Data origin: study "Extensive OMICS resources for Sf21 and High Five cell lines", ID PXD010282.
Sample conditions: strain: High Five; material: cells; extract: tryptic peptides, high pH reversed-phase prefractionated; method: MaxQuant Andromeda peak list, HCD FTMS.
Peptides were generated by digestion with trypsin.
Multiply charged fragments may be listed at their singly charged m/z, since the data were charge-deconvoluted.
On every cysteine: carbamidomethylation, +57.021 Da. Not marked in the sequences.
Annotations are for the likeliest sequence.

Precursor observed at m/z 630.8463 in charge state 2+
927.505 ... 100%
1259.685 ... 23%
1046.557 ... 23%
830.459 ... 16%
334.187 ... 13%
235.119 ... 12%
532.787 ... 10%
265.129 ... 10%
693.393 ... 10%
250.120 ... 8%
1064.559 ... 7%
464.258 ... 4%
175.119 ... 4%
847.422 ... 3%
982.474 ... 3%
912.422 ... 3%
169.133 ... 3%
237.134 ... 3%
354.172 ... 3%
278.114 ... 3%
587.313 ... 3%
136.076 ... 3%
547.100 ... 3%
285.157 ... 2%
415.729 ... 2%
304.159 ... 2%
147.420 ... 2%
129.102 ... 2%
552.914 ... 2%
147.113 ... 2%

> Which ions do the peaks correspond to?
immonium Y 136.076; a2 169.133; y1 175.119; int. HP 235.119; int. VH 237.134; y2 304.159; b3 334.187; y6^2 415.729; y7^2 464.258; y8^2 532.787; y5 693.393; y6 830.459; y7 927.505; y8-H2O 1046.557; y8 1064.559

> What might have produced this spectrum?
PVHPHLYIER
How sure: secure

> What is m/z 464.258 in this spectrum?
You are looking at y7^2 at m/z 464.258, which corresponds to the last 7 residues (PHLYIER), charge 2+.

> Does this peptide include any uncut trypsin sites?
Count: 0.

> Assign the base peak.
Peak m/z 927.505 -> y7: the last 7 residues (PHLYIER), charge 1+.